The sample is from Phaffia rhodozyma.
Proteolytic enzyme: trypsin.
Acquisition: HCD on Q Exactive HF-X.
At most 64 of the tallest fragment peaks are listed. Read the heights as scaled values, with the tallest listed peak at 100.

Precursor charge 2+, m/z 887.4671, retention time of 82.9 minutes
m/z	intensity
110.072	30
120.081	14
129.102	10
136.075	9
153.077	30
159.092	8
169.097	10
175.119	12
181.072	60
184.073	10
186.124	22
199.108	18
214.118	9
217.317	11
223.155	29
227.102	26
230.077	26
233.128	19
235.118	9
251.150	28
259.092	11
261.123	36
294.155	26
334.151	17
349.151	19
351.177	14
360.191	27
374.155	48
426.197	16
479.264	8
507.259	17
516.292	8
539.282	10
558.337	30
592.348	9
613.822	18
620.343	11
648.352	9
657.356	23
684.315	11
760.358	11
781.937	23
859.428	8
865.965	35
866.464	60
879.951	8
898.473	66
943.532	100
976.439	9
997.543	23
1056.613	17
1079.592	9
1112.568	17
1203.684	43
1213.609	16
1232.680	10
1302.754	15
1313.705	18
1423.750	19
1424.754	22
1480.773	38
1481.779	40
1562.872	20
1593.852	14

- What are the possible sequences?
  (+43.01)-HIGPLTDVPAGDIGVGGR
Probability: 90%
Next best: -

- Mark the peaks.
  175.119  y1 +R
558.337  y6
898.473  y10
997.543  y11 +V
1112.568  y12 +D
1213.609  y13 +T
1423.750  y15 +PL
1480.773  y16 +G
1593.852  y17 +I
181.072  b1 +(+43.01)-H
294.155  b2 +I
351.177  b3 +G
153.077  a1
214.118  int(GVG)
110.072  immonium H
1424.754  y15+i
1481.779  y16+i

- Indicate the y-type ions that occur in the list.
  y1, y6, y10, y11, y12, y13, y15, y16 and y17.

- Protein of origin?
  Glutamate dehydrogenase (gdhA, C6EVR5), residues 141 to 158.

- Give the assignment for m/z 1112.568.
  What appears at m/z 1112.568 is y12, namely the last 12 residues (DVPAGDIGVGGR), charge 1+.